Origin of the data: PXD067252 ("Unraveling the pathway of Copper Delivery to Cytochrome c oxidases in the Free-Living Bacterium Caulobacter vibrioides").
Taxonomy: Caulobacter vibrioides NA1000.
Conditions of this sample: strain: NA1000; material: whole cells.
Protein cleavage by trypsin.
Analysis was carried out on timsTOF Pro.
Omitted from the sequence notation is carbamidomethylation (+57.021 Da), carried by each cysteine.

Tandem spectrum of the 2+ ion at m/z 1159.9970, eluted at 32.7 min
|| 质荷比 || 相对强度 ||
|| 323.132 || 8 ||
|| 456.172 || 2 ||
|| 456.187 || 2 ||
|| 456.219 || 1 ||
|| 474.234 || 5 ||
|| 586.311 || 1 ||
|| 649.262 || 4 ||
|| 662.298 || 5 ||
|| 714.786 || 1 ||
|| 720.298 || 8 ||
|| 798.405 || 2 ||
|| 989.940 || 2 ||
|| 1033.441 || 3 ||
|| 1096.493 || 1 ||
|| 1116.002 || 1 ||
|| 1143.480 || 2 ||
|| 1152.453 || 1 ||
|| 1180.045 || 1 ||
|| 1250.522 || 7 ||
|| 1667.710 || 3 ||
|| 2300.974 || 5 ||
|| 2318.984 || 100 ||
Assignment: EPNDPNAMTVSTVDADGMPDSR
Probability: 60%
Also possible: nothing close
Peak labels:
474.234 → y4
662.298 → y6
1250.522 → y12
989.940 → y19^2+
456.172 → b4
456.219 → y4-H2O
323.132 → b3-H2O
649.262 → b6-H2O
720.298 → b7-H2O